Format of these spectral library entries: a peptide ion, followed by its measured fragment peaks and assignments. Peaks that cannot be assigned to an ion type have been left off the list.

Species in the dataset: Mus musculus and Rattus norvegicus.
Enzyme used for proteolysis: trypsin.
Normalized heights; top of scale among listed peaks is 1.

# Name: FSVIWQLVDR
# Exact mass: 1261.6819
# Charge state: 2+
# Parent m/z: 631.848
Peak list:
120.081,0.412 (imm(F))
159.091,0.093 (imm(W))
175.118,0.327 (y1)
207.113,0.201 (a2)
217.097,0.231 (b2-H2O)
235.107,0.229 (b2)
290.146,0.076 (y2)
316.166,0.613 (b3-H2O)
334.177,0.125 (b3)
389.216,0.122 (y3)
502.298,0.145 (y4)
613.335,0.070 (y5-NH3)
761.400,0.215 (b6)
816.436,1.000 (y6)
929.520,0.513 (y7)
1028.589,0.176 (y8)
P(correct): 99%

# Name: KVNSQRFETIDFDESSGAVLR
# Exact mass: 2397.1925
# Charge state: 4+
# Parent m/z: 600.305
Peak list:
101.071,0.059 (imm(Q))
102.055,0.352 (imm(E))
120.081,0.685 (imm(F))
129.066,0.052 (internal GA)
145.061,0.064 (internal SG)
147.077,0.051 (internal SS-CO)
157.061,0.055 (internal SS-H2O)
175.072,0.066 (internal SS)
175.119,0.306 (y1)
187.144,0.098 (internal TI-CO)
215.139,0.058 (internal TI)
235.108,0.150 (internal DF-CO)
245.076,0.189 (internal DE)
263.103,0.162 (internal DF)
271.177,0.108 (y2-NH3)
288.202,0.183 (y2)
301.684,0.069 (y6(2+))
378.129,0.052 (internal DFD)
387.270,0.359 (y3)
458.309,0.253 (y4)
515.330,1.000 (y5)
545.784,0.208 (b9(2+))
602.362,0.802 (y6)
650.831,0.054 (b11-H2O(2+))
651.327,0.106 (b11-NH3(2+))
659.840,0.932 (b11(2+))
689.393,0.517 (y7)
724.862,0.059 (b12-NH3(2+))
733.372,0.107 (b12(2+))
733.877,0.124 (b12(2+)+i)
781.882,0.069 (b13-H2O(2+))
790.888,0.573 (b13(2+))
800.427,0.088 (y8-H2O)
818.434,0.140 (y8)
855.407,0.106 (b14(2+))
P(correct): 99%

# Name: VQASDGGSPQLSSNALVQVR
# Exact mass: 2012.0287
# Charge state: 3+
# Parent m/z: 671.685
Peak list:
101.072,0.131 (imm(Q))
158.092,0.057 (y1-NH3)
175.119,0.344 (y1)
198.124,0.068 (internal PQ-CO)
200.103,0.055 (internal QA)
200.139,0.046 (a2)
201.123,0.069 (internal LS)
202.081,0.064 (internal SN)
211.108,0.251 (b2-NH3)
226.118,0.768 (internal PQ)
228.134,0.766 (b2)
273.119,0.073 (internal SNA)
274.188,0.139 (y2)
299.172,0.244 (b3)
339.204,0.151 (internal PQL)
360.150,0.061 (internal SSNA)
368.191,0.053 (b4-H2O)
386.203,0.062 (b4)
402.246,0.367 (y3)
426.233,0.093 (internal SPQL)
501.315,0.605 (y4)
597.263,0.052 (b7-H2O)
614.399,0.599 (y5)
615.276,0.064 (b7)
647.857,0.076 (y12-NH3(2+))
656.365,0.075 (y12(2+))
656.872,0.089 (y12(2+)+i)
684.292,0.253 (b8-H2O)
685.433,0.358 (y6)
702.304,0.286 (b8)
799.481,0.388 (y7)
869.483,0.083 (y8-NH3)
886.510,0.561 (y8)
909.401,0.080 (b10-H2O)
927.413,0.221 (b10)
955.540,0.053 (y9-H2O)
956.517,0.149 (y9-NH3)
973.541,1.000 (y9)
1069.603,0.096 (y10-NH3)
1086.625,0.374 (y10)
1214.677,0.066 (y11)
1311.734,0.068 (y12)
P(correct): 99%